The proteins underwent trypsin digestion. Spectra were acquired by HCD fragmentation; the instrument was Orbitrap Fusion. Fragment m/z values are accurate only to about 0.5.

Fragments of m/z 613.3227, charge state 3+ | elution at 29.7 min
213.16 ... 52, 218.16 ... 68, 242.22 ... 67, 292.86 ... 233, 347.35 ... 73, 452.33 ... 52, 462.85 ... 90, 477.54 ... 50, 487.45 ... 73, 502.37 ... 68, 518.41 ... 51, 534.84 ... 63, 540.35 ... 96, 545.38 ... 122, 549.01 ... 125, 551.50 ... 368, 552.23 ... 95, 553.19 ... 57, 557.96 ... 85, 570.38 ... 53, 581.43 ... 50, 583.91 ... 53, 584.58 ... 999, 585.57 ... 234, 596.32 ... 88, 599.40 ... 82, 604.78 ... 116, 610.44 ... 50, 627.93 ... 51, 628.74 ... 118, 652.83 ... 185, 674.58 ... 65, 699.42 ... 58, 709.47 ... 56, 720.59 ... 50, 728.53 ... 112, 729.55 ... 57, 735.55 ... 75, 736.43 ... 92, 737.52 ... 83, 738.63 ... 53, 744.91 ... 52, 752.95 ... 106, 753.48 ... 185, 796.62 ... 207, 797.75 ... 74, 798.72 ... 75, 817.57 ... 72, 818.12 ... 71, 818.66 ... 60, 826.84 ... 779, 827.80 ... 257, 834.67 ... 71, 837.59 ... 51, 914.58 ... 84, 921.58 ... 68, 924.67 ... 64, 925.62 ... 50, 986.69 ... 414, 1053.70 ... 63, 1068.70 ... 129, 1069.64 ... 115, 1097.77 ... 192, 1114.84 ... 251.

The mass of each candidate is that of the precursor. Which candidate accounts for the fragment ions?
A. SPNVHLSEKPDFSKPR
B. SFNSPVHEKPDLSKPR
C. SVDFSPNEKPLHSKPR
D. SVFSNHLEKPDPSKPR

Answer D: SVFSNHLEKPDPSKPR. b and y ion matches: 8 for A, 4 for B, 6 for C and 17 for D.

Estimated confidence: 0.99
Fragment matches: y5 or y15^3 (584.58), y14^2 (826.84), y14^3 (551.50), y5^2 (292.86), y7 (796.62), y11^2 (652.83), y13^2 (752.95), y8^2 (462.85), b8 (914.58), y7+i (797.75), y4 (487.45), y8 (924.67), y9 (1053.70), y6 (699.42), y12^2 (709.47), y10^2 (583.91), b10^2 (570.38), b11^2 (627.93)